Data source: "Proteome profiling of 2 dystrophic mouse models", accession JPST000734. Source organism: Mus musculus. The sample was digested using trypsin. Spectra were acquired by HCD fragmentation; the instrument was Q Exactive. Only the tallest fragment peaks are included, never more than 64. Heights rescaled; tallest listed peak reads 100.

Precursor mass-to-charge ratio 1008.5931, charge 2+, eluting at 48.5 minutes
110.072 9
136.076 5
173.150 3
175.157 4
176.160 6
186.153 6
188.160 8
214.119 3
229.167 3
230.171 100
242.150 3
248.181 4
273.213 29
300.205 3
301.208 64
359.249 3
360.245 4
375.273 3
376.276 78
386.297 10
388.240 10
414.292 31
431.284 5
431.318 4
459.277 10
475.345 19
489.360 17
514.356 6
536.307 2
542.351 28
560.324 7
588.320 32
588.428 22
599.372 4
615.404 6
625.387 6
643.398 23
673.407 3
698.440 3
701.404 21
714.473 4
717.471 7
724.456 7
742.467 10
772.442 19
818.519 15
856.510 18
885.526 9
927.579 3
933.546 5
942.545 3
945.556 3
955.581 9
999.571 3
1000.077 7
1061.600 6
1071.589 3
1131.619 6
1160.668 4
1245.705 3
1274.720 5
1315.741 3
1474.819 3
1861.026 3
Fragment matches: 376.28 is y1 +K[TMT6plex], 475.35 is y2 +V, 588.43 is y3 +L, 717.47 is y4 +E, 818.52 is y5 +T, 933.55 is y6 +D, 1061.60 is y7 +Q, 1160.67 is y8 +V, 1274.72 is y9 +N, 301.21 is b1 +[TMT6plex]-A, 414.29 is b2 +I, 542.35 is b3 +Q, 643.40 is b4 +T, 742.47 is b5 +V, 856.51 is b6 +N, 955.58 is b7 +V, 359.25 is y1-17, 625.39 is b4-18, 724.46 is b5-18, 273.21 is a1, 386.30 is a2, 514.36 is a3, 615.40 is a4, 714.47 is a5, 927.58 is a7, 1000.08 is precursor-17(2+), 214.12 is internal VN, 242.15 is internal IQ, 230.17 is cleaved tag
Proposed peptide: [TMT6plex]-AIQTVNVQDTELVK[TMT6plex]
Confidence in the match: 99%
Runners-up: none close
Chemical formula: C83[13C]8H156N20[15N]2O28 | Calculated monoisotopic mass: 2015.1669 Da | Mass error: +2.4 ppm | Explained intensity: 70% | Cleavages seen: 13 of 13 | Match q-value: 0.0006 | Species: Mus musculus | Measured neutral mass: 2015.172 Da | Residues the ladder does not order: none